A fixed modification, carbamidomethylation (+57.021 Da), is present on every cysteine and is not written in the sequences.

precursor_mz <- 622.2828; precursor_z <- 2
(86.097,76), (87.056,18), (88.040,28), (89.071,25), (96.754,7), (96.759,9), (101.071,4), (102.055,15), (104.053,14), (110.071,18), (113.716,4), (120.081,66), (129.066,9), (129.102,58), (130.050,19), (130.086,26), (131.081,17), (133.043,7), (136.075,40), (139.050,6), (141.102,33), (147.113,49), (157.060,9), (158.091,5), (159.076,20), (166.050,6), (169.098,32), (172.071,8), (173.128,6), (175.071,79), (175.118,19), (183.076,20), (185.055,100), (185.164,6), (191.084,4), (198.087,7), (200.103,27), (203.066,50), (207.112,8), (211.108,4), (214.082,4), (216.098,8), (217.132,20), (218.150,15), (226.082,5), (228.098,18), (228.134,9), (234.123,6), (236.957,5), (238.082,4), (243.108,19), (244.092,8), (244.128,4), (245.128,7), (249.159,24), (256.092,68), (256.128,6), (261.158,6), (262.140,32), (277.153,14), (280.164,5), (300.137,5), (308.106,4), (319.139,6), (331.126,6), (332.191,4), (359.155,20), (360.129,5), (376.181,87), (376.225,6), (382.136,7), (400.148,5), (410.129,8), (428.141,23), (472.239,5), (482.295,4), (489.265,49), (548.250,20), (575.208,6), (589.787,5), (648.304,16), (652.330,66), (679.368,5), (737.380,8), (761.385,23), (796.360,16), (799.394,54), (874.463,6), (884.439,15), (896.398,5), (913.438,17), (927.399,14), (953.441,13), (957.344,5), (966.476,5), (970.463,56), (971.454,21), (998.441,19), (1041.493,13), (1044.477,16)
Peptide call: DSAGNFYINDK, very high
Modifications: none
Calculated mass: 1242.5517 Da
Matched intensity: 65%
Precursor neutral mass: 1242.551 Da
Ions assigned: {"immonium L/I": 86.097, "immonium N": 87.056, "a1": 88.040, "internal AG-CO": 101.071, "immonium F": 120.081, "internal AG": 129.066, "y1-H2O": 129.102, "y1-NH3": 130.086, "internal SA-CO": 131.081, "immonium Y": 136.075, "y1": 147.113, "internal SA": 159.076, "internal GN": 172.071, "a2": 175.071, "b2-H2O": 185.055, "internal SAG-H2O": 198.087, "b2": 203.066, "internal SAG": 216.098, "internal IN": 228.134, "internal AGN": 243.108, "y2-H2O": 244.128, "internal YI-CO": 249.159, "b3-H2O": 256.092, "y2": 262.140, "internal YI": 277.153, "internal GNF": 319.139, "b4": 331.126, "y3-NH3": 359.155, "y3": 376.181, "b5-NH3": 428.141, "y4-NH3": 472.239, "y4": 489.265, "b6-NH3": 575.208, "y5": 652.330, "y6": 799.394, "y7": 913.438, "y8-NH3": 953.441, "y8": 970.463, "y9": 1041.493}
Probable second peptide in the scan: APSLLISQNSGR, 2+, precursor 621.84. Ions: b2 169.098, y1 175.118, b3 256.128, b5 482.295, y6 648.304, y7 761.385

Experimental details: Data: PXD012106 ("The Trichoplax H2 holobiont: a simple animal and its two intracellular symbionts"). The origin of the sample is Trichoplax sp. H2. Sample conditions: material: whole animals. Enzyme used for proteolysis: trypsin. Instrument and fragmentation method: Q Exactive, HCD.